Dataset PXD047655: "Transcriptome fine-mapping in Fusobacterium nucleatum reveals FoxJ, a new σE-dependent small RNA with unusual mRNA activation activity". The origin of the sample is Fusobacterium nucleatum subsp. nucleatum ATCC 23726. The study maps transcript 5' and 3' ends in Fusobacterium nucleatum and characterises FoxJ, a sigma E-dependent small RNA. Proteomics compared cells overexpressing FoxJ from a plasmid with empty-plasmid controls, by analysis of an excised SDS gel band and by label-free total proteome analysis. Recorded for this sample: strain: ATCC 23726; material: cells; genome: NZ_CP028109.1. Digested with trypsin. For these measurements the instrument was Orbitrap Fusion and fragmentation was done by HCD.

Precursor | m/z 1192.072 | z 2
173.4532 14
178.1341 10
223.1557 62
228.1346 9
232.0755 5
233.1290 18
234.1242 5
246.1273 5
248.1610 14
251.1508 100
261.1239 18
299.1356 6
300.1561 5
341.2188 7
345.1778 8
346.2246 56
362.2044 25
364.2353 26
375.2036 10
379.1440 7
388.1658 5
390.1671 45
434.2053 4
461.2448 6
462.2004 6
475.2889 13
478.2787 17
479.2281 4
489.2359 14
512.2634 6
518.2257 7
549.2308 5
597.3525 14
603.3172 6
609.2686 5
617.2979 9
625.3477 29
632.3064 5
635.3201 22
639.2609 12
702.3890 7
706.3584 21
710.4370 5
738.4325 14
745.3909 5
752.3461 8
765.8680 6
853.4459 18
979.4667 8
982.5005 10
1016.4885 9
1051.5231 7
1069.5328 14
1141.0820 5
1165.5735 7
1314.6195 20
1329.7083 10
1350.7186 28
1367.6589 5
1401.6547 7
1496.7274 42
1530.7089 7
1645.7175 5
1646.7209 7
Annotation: 248.1610 y2, 362.2044 y3, 475.2889 y4, 635.3201 y5, 706.3584 y6, 1016.4885 y8, 1314.6195 y11, 1401.6547 y12, 1645.7175 y14, 251.1508 b2, 364.2353 b3, 478.2787 b4, 625.3477 b5, 738.4325 b6, 982.5005 b8, 1069.5328 b9, 1367.6589 b12, 765.8680 b13^2, 345.1778 y3-NH3, 346.2246 b3-H2O, 1051.5231 b9-H2O, 223.1557 a2, 597.3525 a5, 710.4370 a6, 228.1346 int IN, 232.0755 int AC[Carbamidomethyl], 299.1356 int PSN, 341.2188 int LIN, 375.2036 int INF, 379.1440 int FAC[Carbamidomethyl], 388.1658 int C[Carbamidomethyl]IN, 462.2004 int PSNY, 609.2686 int PSNYF, 1646.7209 y14+i
Sequence: HLINFIDESPSNYFAC[Carbamidomethyl]INTK, probability 99%
Chemical formula: C107H159N27O33S
Theoretical neutral mass: 2382.1314 Da
Intensity explained: 63%
From protein: M18 family aminopeptidase (HMPREF0397_1392, D5RDV7)
Order not shown by the fragments: H1-L2, D7-E8, P10-N12, T19-K20